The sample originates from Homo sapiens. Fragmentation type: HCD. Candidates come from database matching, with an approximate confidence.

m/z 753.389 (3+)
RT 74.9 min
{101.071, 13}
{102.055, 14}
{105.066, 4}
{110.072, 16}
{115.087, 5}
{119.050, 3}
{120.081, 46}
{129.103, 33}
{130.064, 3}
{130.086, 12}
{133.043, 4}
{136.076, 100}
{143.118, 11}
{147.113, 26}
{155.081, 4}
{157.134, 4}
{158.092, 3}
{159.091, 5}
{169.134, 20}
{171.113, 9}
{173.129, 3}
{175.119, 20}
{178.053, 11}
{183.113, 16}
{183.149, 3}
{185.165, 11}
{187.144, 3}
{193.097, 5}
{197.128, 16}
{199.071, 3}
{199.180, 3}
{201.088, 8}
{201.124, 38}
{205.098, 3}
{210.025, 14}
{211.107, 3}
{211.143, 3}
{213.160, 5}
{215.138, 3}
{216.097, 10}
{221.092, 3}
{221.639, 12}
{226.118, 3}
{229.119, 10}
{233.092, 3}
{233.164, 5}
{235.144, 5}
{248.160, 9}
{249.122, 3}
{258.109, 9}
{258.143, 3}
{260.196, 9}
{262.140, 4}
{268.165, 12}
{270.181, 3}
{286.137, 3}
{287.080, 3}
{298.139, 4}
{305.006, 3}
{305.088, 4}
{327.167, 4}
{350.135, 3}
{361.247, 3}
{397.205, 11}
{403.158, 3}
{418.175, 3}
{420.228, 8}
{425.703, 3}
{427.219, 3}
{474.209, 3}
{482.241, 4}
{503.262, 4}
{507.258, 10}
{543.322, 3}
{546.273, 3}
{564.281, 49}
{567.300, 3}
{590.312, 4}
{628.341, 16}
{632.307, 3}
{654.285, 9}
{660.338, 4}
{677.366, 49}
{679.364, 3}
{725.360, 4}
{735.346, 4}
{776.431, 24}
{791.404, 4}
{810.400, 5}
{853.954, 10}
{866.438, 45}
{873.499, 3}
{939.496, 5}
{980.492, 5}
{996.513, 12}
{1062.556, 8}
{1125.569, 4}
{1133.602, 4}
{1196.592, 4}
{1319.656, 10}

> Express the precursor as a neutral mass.
2257.145 Da [(m/z − 1.00728) × 3].

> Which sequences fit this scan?
SGDGVTHVIPVAEGYVIGSC(+57.02)IK (confidence 99%)

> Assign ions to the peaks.
  102.055 Imm-E
  110.072 Imm-H
  129.103 y1-H2O
  130.086 y1-NH3
  133.043 Imm-C(cam)
  136.076 Imm-Y
  143.118 int VA-CO
  147.113 y1
  169.134 int PV-CO
  171.113 int VA
  173.129 int VT-CO
  183.113 int VT-H2O
  183.149 int IP-CO
  185.165 int VI-CO
  193.097 int GY-CO
  197.128 int PV
  201.088 int AE
  201.124 int VT
  211.143 int IP
  213.160 int VI
  221.092 int GY
  258.109 int AEG
  258.143 int GVT
  260.196 y2
  268.165 int PVA
  270.181 int VIG
  350.135 int EGY
  397.205 int PVAE
  418.175 int IGSC(+57.02)
  420.228 y3
  482.241 b10++
  507.258 y4
  546.273 y5-H2O
  564.281 y5
  567.300 b12++
  654.285 b7
  660.338 b14++
  677.366 y6
  735.346 b8-H2O
  776.431 y7
  791.404 b16++
  866.438 b9
  939.496 y8
  996.513 y9
  1062.556 b11
  1125.569 y10
  1133.602 b12
  1196.592 y11
  1319.656 b14

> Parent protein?
Actin-related protein 3C (ACTR3C, Q9C0K3), residues 41 to 62 (other genes whose proteins hold it: 2).